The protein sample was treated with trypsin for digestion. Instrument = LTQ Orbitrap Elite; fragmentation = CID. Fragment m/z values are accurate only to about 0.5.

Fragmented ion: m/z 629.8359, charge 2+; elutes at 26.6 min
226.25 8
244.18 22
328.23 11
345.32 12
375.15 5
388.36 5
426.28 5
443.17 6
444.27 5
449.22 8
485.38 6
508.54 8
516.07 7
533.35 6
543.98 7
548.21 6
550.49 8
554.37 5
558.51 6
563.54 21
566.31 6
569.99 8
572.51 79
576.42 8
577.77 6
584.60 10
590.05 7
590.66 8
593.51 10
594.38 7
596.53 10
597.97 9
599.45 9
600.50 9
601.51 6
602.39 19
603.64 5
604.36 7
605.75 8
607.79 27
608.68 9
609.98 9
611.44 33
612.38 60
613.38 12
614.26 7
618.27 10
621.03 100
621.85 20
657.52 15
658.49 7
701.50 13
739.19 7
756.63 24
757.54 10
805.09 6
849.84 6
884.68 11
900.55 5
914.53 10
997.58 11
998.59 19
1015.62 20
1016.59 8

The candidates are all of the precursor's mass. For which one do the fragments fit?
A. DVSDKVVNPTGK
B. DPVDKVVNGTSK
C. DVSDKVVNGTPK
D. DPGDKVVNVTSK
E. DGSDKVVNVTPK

Answer: E (DGSDKVVNVTPK). Matched b and y ions stand at 2 for A, 2 for B, 7 for C, 3 for D and 16 for E.

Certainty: secure
Fragment matches: 226.25 is y2-H2O, 244.18 is y2, 328.23 is y3-NH3, 345.32 is y3, 375.15 is b4, 426.28 is y4-H2O, 485.38 is b5-H2O, 508.54 is b10++, 543.98 is y10++, 558.51 is y5, 563.54 is y11-H2O++, 572.51 is y11++, 602.39 is b6, 621.03 is parent-H2O++, 657.52 is y6, 658.49 is y6 isotope, 701.50 is b7, 756.63 is y7, 757.54 is y7 isotope, 884.68 is y8, 914.53 is b9, 997.58 is b10-H2O, 998.59 is b10-NH3, 1015.62 is b10, 1016.59 is b10 isotope